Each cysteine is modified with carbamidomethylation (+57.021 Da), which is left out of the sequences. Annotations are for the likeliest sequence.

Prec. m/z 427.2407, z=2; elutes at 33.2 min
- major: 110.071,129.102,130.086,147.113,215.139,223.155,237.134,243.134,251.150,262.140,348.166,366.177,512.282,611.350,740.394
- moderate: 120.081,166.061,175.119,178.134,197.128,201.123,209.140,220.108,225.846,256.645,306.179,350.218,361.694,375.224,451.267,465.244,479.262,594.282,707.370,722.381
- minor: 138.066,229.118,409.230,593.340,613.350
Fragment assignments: 110.071 is immonium H | 129.102 is y1-H2O | 130.086 is y1-NH3 | 147.113 is y1 | 201.123 is internal EV-CO | 209.140 is internal VH-CO | 215.139 is a2 | 223.155 is internal HI-CO | 229.118 is internal EV | 237.134 is internal VH | 243.134 is b2 | 251.150 is internal HI | 256.645 is y4++ | 262.140 is y2 | 306.179 is y5++ | 348.166 is internal EVH-H2O | 350.218 is internal VHI | 361.694 is y6-H2O++ | 366.177 is internal EVH | 375.224 is y3 | 451.267 is a4 | 465.244 is internal VHID | 479.262 is b4 | 512.282 is y4 | 593.340 is y5-H2O | 611.350 is y5 | 707.370 is b6 | 722.381 is y6-H2O | 740.394 is y6
Assignment: LEVHIDK
Assignment confidence: firm
Alternatives: none
Mods: none | Precursor mass error: -4.3 ppm | Matched intensity: 90% | Bond coverage: 6 of 6 | Source protein: DnaJ homolog subfamily A member 1 (DNAJA1, P31689) | Residues: 208-214 | Species: Homo sapiens

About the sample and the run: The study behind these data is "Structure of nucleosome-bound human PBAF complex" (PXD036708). Sampled organism(s): Homo sapiens. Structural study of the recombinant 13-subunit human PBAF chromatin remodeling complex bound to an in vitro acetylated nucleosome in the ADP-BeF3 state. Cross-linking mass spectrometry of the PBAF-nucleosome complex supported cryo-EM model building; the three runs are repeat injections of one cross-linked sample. PBAF (expressed in Expi293F cells) mixed 1:1 with acetylated nucleosome plus ADP-BeF3, cross-linked with DSS, acetone precipitated, reduced, alkylated, trypsin digested, C18 desalted; EASY-nLC, Q Exactive DDA, pLink2 analysis. Recorded for this sample: strain: Expi293F; material: purified recombinant PBAF complex bound to acetylated nucleosome; treatment: DSS cross-linking with ADP-BeF3. Protein cleavage by trypsin. Acquisition details: instrument Q Exactive, fragmentation HCD.